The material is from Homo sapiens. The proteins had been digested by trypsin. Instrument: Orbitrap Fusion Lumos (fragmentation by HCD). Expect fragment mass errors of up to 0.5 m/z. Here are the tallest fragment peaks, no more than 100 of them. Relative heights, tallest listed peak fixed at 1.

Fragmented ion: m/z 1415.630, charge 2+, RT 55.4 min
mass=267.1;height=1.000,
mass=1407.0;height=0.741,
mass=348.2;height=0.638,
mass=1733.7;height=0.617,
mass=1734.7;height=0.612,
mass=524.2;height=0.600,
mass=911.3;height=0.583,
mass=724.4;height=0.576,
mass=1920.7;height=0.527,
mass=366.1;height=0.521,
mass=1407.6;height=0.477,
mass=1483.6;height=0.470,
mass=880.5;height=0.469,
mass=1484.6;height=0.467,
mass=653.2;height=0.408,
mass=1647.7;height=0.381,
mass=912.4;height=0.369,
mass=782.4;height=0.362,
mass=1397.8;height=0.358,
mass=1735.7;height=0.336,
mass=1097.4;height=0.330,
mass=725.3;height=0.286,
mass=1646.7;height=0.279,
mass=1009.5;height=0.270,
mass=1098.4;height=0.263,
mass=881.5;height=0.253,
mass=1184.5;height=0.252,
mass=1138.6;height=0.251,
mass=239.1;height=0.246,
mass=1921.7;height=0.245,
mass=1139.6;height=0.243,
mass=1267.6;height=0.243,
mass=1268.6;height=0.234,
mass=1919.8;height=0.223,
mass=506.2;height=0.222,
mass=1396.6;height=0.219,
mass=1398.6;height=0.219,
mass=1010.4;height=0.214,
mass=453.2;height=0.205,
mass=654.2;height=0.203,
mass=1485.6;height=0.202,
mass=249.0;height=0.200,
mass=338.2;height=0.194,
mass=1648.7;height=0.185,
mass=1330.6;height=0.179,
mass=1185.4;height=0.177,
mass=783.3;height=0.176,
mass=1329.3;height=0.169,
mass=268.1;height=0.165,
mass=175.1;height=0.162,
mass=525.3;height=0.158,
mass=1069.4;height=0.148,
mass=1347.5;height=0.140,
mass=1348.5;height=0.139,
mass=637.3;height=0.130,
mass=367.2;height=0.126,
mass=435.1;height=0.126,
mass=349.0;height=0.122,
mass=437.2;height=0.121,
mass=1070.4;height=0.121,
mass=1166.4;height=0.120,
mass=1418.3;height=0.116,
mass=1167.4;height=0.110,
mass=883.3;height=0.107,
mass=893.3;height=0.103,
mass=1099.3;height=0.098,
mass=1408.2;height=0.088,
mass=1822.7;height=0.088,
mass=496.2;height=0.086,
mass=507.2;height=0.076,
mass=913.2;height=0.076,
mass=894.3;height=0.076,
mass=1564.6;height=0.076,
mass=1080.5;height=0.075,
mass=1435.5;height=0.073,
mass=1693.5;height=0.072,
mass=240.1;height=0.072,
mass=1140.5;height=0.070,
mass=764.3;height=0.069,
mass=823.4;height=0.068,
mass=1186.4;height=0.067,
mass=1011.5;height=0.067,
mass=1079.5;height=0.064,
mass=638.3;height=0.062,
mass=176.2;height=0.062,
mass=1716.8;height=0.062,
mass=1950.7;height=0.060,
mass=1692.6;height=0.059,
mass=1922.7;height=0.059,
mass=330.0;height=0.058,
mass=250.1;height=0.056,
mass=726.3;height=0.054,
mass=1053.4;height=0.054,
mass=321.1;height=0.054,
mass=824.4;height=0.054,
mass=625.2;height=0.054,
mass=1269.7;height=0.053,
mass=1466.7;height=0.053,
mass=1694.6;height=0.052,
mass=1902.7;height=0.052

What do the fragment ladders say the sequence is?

The precursor at m/z 1415.630 with charge 2+ has a neutral mass of 2829.245 Da.

y-ion series, C-terminus onward, starting at 19.018 (water plus a proton):
y1 175.1: +156.1 = R
y3 437.2: +262.1 = a mass that would fit D + F, or D + M(+15.99), or M + M, or V + Y
y5 637.3: +200.1 = a mass that would fit A + E, or L/I + S, or T + V
y6 724.4: +87.1 = S
y7 823.4: +99.0 = V
y8 880.5: +57.1 = G
y9 1009.5: +129.0 = E
y10 1138.6: +129.1 = E
y11 1267.6: +129.0 = E
y12 1396.6: +129.0 = E
y13 1483.6: +87.0 = S
y14 1646.7: +163.1 = Y
y15 1733.7: +87.0 = S
y16 1919.8: +186.1 = W
From the last y ion to the intact peptide (MH+): 910.5 = a stretch that the mass alone does not identify

Reading the b ions from the N-terminus, with a proton (1.007) as the start:
b2 267.1: +266.1 = a mass that would fit E + H
b3 366.1: +99.0 = V
b4 453.2: +87.1 = S
b6 653.2: +200.0 = a mass that would fit A + E, or L/I + S, or T + V
b7 782.4: +129.2 = E
b8 911.3: +128.9 = E
b9 1097.4: +186.1 = W
b10 1184.5: +87.1 = S
b11 1347.5: +163.0 = Y
b ion 1692.6: +345.1 = a stretch that the mass alone does not identify
b ion 1950.7: +258.1 = perhaps E + E

Reading, N- to C-terminus: (266.1 Da)VS(200.0 Da)EEWSYSEEEEGVS(200.1 Da)(262.1 Da)R (unresolved stretches are given as masses).

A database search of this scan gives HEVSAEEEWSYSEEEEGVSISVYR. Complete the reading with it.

266.1 Da is HE, whose residues add up to 266.102.
200.0 Da is AE, whose residues add up to 200.080.
200.1 Da is IS, whose residues add up to 200.116.
262.1 Da is VY, whose residues add up to 262.132.
Its calculated mass is 2829.225 Da, and the precursor gives 2829.245.

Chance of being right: 90%
Interpreted peaks: 175.1 -> y1, 239.1 -> a2, 249.0 -> b2-H2O, 267.1 -> b2, 321.1 -> y2-NH3, 338.2 -> y2 or a3, 348.2 -> b3-H2O, 366.1 -> b3, 367.2 -> b3 isotope, 435.1 -> b4-H2O, 437.2 -> y3, 453.2 -> b4, 496.2 -> a5, 506.2 -> b5-H2O or y4-H2O, 524.2 -> y4 or b5, 625.2 -> a6, 637.3 -> y5, 638.3 -> y5 isotope, 653.2 -> b6, 654.2 -> b6 isotope, 724.4 -> y6, 725.3 -> y6 isotope, 764.3 -> b7-H2O, 782.4 -> b7, 783.3 -> b7 isotope, 823.4 -> y7, 880.5 -> y8, 881.5 -> y8 isotope, 883.3 -> a8, 893.3 -> b8-H2O, 911.3 -> b8, 912.4 -> b8 isotope, 1009.5 -> y9, 1010.4 -> y9 isotope, 1069.4 -> a9, 1079.5 -> b9-H2O, 1097.4 -> b9, 1098.4 -> b9 isotope, 1138.6 -> y10, 1166.4 -> b10-H2O, 1167.4 -> b10-H2O isotope, 1184.5 -> b10, 1185.4 -> b10 isotope, 1267.6 -> y11, 1268.6 -> y11 isotope, 1347.5 -> b11, 1348.5 -> b11 isotope, 1396.6 -> y12, 1407.0 -> precursor-H2O 2+, 1407.6 -> precursor-NH3 2+, 1466.7 -> y13-NH3, 1483.6 -> y13, 1484.6 -> y13 isotope, 1646.7 -> y14, 1692.6 -> b14, 1693.5 -> b14 isotope, 1716.8 -> y15-NH3, 1733.7 -> y15, 1734.7 -> y15 isotope, 1902.7 -> y16-NH3, 1919.8 -> y16, 1950.7 -> b16